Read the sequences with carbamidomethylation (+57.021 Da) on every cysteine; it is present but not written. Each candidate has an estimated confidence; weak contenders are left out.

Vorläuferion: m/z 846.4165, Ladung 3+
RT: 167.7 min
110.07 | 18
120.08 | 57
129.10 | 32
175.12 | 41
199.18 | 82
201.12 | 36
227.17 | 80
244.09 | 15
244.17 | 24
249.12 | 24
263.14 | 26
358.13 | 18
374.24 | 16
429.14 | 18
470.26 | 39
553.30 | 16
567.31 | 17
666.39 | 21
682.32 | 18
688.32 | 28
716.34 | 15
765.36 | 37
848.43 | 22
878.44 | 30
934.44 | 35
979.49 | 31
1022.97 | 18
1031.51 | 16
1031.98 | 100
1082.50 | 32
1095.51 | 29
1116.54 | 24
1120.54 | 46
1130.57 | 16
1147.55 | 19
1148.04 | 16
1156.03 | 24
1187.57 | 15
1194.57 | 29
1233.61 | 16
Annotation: 110.07 (imm. H), 120.08 (imm. F), 175.12 (y1), 199.18 (a2), 201.12 (int. VT), 227.17 (b2), 244.09 (int. EN), 249.12 (int. FT), 374.24 (b3), 765.36 (y6), 878.44 (y7), 979.49 (y8), 1022.97 (y17-H2O(2+)), 1031.98 (y17(2+)), 1082.50 (y18(2+)), 1116.54 (y9), 1156.03 (y19(2+))
Possible sequences:
#1 ILFTPEENKDYAHTLTCVTER (90%)
PTMs: only the fixed ones
Elemental formula: C111H173N29O37S
Theoretical neutral mass: 2536.2268 Da
Intensity explained: 56%
Cleavages seen: 8 of 20
Protein's organism: Homo sapiens
Residues the ladder does not order: P5-A12, T16-E20

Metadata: The sample was taken from Homo sapiens. The sample: material: ejaculated spermatozoa. The sample was digested using trypsin. Dissociation method: HCD.